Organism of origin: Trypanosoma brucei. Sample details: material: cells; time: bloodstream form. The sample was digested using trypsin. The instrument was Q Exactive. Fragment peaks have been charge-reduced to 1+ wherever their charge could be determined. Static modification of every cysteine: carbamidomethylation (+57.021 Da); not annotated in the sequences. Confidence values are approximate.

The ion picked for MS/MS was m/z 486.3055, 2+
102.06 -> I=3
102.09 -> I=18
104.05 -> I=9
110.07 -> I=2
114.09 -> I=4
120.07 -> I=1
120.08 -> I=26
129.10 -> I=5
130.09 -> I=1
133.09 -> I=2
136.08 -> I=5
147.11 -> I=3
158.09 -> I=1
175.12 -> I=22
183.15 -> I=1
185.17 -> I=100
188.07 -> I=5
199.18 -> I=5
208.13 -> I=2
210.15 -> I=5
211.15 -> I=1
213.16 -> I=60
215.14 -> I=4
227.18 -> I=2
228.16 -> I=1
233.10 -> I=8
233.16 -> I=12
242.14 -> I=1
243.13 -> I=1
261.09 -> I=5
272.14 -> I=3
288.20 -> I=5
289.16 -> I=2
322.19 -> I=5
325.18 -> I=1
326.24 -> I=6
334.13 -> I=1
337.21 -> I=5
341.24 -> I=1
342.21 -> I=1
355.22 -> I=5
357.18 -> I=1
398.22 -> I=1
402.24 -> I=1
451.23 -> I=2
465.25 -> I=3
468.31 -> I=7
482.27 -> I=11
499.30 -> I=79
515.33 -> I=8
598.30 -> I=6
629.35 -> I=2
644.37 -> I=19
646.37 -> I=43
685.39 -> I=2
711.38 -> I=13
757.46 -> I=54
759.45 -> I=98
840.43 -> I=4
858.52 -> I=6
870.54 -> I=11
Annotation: 185.17 a2 | 759.45 y6 | 499.30 y4 | 213.16 b2 | 646.37 y5 | 120.08 F immonium | 175.12 y1 | 482.27 y4-17 | 326.24 b3 | 858.52 y7 | 272.14 y2-17 | 629.35 y5-17 | 289.16 y2 | 211.15 int. PL | 183.15 int. PL-28 | 158.09 y1-17 | 402.24 y3 | 325.18 int. PLN
Likeliest peptide: LVLFPLNR
ID confidence: 0.99
Not ruled out: none in contention
Molecular formula: C47H78N12O10 | Calculated monoisotopic mass: 970.5964 Da | Mass error: +0.1 ppm | Bond coverage: 7 of 7 | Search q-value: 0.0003 | Residues the ladder does not order: none